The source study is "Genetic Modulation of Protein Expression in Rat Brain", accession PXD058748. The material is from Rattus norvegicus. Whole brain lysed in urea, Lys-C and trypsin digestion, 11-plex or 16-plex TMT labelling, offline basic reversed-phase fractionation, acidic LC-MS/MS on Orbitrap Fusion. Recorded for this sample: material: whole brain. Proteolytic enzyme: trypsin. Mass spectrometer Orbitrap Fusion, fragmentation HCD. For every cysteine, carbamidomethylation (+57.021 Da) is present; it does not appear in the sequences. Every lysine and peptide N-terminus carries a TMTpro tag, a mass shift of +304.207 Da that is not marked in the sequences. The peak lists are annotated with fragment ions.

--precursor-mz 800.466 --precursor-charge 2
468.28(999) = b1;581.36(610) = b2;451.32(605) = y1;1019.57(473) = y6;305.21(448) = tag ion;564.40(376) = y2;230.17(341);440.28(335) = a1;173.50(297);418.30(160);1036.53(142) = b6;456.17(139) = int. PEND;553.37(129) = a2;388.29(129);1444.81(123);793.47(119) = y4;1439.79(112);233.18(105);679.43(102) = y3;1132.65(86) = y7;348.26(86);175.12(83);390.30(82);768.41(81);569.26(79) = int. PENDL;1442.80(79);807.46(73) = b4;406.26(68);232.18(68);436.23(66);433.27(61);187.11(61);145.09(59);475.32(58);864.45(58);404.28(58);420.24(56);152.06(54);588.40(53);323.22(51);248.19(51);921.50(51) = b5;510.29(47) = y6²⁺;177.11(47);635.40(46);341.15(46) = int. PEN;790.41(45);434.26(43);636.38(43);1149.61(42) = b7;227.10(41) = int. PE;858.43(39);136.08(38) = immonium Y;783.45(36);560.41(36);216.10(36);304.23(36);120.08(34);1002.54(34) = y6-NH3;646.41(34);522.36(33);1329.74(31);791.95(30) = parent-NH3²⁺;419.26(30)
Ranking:
1. YLPENDLK	0.99
Modifications: only the fixed ones; Chemical formula: C61[13C]14H120N12[15N]4O21; Theoretical neutral mass: 1598.9165 Da; Explained intensity: 62%; Organism: Rattus norvegicus; Observed mass: 1598.917 Da; Residues whose order the peaks leave open: P3-E4